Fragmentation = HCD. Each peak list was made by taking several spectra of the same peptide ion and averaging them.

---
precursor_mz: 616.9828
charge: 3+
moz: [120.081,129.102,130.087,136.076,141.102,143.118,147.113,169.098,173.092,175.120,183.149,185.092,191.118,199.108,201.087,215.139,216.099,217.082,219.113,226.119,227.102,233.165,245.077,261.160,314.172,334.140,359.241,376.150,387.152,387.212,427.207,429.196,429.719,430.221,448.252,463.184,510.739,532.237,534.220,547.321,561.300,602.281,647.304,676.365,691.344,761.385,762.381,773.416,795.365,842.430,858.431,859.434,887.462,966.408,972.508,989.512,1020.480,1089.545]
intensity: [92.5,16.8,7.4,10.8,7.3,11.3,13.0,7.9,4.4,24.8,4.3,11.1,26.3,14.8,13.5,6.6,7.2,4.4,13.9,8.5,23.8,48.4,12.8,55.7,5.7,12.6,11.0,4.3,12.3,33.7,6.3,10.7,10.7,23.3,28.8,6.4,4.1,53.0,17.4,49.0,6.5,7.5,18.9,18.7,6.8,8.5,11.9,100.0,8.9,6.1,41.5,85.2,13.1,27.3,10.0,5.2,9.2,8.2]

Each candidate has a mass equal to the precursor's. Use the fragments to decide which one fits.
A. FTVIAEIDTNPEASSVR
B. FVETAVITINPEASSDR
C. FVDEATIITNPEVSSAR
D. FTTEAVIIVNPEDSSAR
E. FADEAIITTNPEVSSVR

E, that is, FADEAIITTNPEVSSVR. Matches among the b and y ions: 4 for A, 2 for B, 3 for C, 2 for D and 13 for E.

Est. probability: 99%
Annotated peaks:
773.416 → y7
120.081 → imm(F)
547.321 → y5
387.212 → y7 2+
448.252 → y4
191.118 → a2
175.120 → y1
227.102 → PE internal
647.304 → b6
676.365 → y6
534.220 → b5
199.108 → PE-CO internal
219.113 → b2
201.087 → EA internal
887.462 → y8
245.077 → DE internal
334.140 → b3
387.152 → ADEA internal
429.196 → DEAI internal
1089.545 → y10
216.099 → TN internal
215.139 → IT internal
463.184 → b4
842.430 → y16-H2O 2+
314.172 → EAI internal
217.082 → DE-CO internal
173.092 → EA-CO internal